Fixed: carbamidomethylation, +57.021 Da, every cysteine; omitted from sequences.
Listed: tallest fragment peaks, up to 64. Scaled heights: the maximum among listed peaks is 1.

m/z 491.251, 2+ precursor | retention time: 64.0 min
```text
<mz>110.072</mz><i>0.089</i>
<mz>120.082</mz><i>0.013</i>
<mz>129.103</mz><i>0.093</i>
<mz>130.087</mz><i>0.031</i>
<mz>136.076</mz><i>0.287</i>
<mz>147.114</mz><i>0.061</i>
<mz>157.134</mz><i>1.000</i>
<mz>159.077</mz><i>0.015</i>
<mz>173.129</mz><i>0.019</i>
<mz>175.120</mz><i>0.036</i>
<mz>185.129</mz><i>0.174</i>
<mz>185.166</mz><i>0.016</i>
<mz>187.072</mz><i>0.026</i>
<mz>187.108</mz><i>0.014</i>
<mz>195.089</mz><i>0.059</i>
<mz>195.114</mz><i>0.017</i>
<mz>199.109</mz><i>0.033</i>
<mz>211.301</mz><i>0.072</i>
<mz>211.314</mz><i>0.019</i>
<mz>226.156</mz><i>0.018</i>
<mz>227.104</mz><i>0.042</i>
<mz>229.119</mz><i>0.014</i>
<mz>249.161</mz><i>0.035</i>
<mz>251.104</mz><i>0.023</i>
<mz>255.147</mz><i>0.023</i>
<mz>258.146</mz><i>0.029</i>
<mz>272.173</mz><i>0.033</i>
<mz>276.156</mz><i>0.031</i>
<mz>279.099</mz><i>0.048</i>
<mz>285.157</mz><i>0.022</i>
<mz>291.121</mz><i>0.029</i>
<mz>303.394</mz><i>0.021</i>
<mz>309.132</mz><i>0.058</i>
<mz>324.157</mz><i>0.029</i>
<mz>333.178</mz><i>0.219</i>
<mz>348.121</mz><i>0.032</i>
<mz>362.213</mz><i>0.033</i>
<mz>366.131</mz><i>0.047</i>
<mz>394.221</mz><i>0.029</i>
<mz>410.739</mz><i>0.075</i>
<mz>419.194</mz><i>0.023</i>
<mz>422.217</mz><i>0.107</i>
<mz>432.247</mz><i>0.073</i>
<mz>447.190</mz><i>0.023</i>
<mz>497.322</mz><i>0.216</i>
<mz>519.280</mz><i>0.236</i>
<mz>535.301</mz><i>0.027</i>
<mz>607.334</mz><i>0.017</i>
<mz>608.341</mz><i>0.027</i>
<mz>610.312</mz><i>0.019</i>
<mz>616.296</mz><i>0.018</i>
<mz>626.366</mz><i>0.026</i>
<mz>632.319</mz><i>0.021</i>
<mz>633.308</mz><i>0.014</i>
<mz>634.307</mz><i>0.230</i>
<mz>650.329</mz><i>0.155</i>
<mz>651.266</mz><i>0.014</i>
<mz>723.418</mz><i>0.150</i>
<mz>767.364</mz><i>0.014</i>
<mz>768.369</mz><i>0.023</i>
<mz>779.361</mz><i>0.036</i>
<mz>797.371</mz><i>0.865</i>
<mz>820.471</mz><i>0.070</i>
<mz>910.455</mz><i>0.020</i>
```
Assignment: AIYDSVGEK
Certainty: 0.99
Also possible: -
Elemental formula: C43H68N10O16
Theoretical neutral mass: 980.4815 Da
Share of listed intensity explained: 67%
Protein: LD27406p (Dmel\CG8531, Q7K0W1)
Protein's organism: Drosophila melanogaster
Measured neutral mass: 980.487 Da
Residues the ladder does not order: none
Assigned peaks:
```text
<mz>110.072</mz><i>0.089</i> unknown
<mz>120.082</mz><i>0.013</i> unknown
<mz>129.103</mz><i>0.093</i> y1-H2O+
<mz>130.087</mz><i>0.031</i> y1-NH3+
<mz>136.076</mz><i>0.287</i> Y immonium
<mz>147.114</mz><i>0.061</i> y1+
<mz>157.134</mz><i>1.000</i> a2+
<mz>159.077</mz><i>0.015</i> GE-CO internal
<mz>173.129</mz><i>0.019</i> unknown
<mz>175.120</mz><i>0.036</i> unknown
<mz>185.129</mz><i>0.174</i> b2+
<mz>185.166</mz><i>0.016</i> unknown
<mz>187.072</mz><i>0.026</i> GE internal
<mz>187.108</mz><i>0.014</i> SV internal
<mz>195.089</mz><i>0.059</i> unknown
<mz>195.114</mz><i>0.017</i> unknown
<mz>199.109</mz><i>0.033</i> unknown
<mz>211.301</mz><i>0.072</i> unknown
<mz>211.314</mz><i>0.019</i> unknown
<mz>226.156</mz><i>0.018</i> unknown
<mz>227.104</mz><i>0.042</i> unknown
<mz>229.119</mz><i>0.014</i> unknown
<mz>249.161</mz><i>0.035</i> unknown
<mz>251.104</mz><i>0.023</i> YD-CO internal
<mz>255.147</mz><i>0.023</i> unknown
<mz>258.146</mz><i>0.029</i> y2-H2O+
<mz>272.173</mz><i>0.033</i> unknown
<mz>276.156</mz><i>0.031</i> y2+
<mz>279.099</mz><i>0.048</i> YD internal
<mz>285.157</mz><i>0.022</i> unknown
<mz>291.121</mz><i>0.029</i> unknown
<mz>303.394</mz><i>0.021</i> unknown
<mz>309.132</mz><i>0.058</i> unknown
<mz>324.157</mz><i>0.029</i> unknown
<mz>333.178</mz><i>0.219</i> y3+
<mz>348.121</mz><i>0.032</i> YDS-H2O internal
<mz>362.213</mz><i>0.033</i> unknown
<mz>366.131</mz><i>0.047</i> YDS internal
<mz>394.221</mz><i>0.029</i> unknown
<mz>410.739</mz><i>0.075</i> unknown
<mz>419.194</mz><i>0.023</i> unknown
<mz>422.217</mz><i>0.107</i> unknown
<mz>432.247</mz><i>0.073</i> y4+
<mz>447.190</mz><i>0.023</i> unknown
<mz>497.322</mz><i>0.216</i> unknown
<mz>519.280</mz><i>0.236</i> y5+
<mz>535.301</mz><i>0.027</i> unknown
<mz>607.334</mz><i>0.017</i> unknown
<mz>608.341</mz><i>0.027</i> unknown
<mz>610.312</mz><i>0.019</i> unknown
<mz>616.296</mz><i>0.018</i> y6-H2O+
<mz>626.366</mz><i>0.026</i> unknown
<mz>632.319</mz><i>0.021</i> unknown
<mz>633.308</mz><i>0.014</i> unknown
<mz>634.307</mz><i>0.230</i> y6+
<mz>650.329</mz><i>0.155</i> unknown
<mz>651.266</mz><i>0.014</i> unknown
<mz>723.418</mz><i>0.150</i> unknown
<mz>767.364</mz><i>0.014</i> unknown
<mz>768.369</mz><i>0.023</i> unknown
<mz>779.361</mz><i>0.036</i> y7-H2O+
<mz>797.371</mz><i>0.865</i> y7+
<mz>820.471</mz><i>0.070</i> unknown
<mz>910.455</mz><i>0.020</i> y8+
```
Likely co-fragmented peptide: HGNLIDPPEPKPR (3+), giving y1+ (175.120), b2+ (195.089), y2+ (272.173), b3+ (309.132), b4+ (422.217), y4+ (497.322), b5+ (535.301), y5+ (626.366), b6+ (650.329), y6+ (723.418), y7+ (820.471)

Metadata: Organism(s): Drosophila melanogaster. Protease used: trypsin. Fragmentation method: HCD.